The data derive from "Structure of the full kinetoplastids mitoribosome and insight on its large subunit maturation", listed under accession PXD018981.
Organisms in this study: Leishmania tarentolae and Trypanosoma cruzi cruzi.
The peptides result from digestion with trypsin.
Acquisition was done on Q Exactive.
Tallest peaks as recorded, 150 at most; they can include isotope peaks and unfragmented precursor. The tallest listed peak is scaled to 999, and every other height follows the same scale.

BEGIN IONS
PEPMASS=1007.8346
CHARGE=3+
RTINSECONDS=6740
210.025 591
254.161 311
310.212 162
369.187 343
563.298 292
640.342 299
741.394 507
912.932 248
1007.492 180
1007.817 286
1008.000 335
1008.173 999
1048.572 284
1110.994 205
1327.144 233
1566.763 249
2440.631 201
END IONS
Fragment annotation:
1048.572 y(9)
1566.763 y(15)
1327.144 y(27)++
254.161 b(2) +RP
369.187 b(3) +N(deam)
640.342 b(6) +GTI
741.394 b(7) +T
912.932 b(20)-H2O++
Likeliest peptide: RPN(deam)GTITPATSSGLTDGGSAMLLMSEEKAK (prob. 0.55)
Precursor neutral mass: 3020.482 Da